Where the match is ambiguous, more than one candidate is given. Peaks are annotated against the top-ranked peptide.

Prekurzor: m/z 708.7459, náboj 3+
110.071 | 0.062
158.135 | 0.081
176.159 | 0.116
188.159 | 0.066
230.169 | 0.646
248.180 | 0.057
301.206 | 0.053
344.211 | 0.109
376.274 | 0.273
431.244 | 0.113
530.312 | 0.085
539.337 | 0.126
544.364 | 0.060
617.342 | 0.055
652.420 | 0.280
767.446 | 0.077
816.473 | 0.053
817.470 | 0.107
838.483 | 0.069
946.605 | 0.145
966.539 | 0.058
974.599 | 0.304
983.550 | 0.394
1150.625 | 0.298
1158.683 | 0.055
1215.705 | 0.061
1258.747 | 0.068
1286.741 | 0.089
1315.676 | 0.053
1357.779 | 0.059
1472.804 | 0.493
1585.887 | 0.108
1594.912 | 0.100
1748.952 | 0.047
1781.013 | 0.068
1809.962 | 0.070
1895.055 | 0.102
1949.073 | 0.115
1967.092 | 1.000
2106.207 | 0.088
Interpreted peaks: tag ion 230.169, b11 1472.804, b5 974.599, y9 1150.625, y3 652.420, y1 376.274, a5 946.605, y2 539.337, b2 431.244, b1 344.211, b12 1585.887, y11 1594.912, b9 1286.741, b3 530.312, y4 767.446, y5 838.483, y13 1781.013, a9 1258.747, b8 1215.705, internal VSK[TMT6plex] 544.364, b10 1357.779, y7 966.539, b4 617.342, b7 1158.683, b13 1748.952
Proposed peptide: [TMT6plex]-NSVSK[TMT6plex]PSGAADLYK[TMT6plex], probability 99%
PTMs: a TMT 6/10/11-plex tag on the N-terminus, a TMT 6/10/11-plex tag on K5 and a TMT 6/10/11-plex tag on K14; Molecular formula: C86[13C]12H161N20[15N]3O28; Error: -1.7 ppm; Backbone bonds with an ion: 12 of 13; Species: Nematostella vectensis; Order not shown by the fragments: P6-S7

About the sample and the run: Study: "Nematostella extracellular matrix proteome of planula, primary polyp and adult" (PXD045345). The sample is from Nematostella vectensis. Experimental condition: material: decellularized mesoglea (extracellular matrix). The protein sample was treated with trypsin for digestion. Spectrometer: Q Exactive.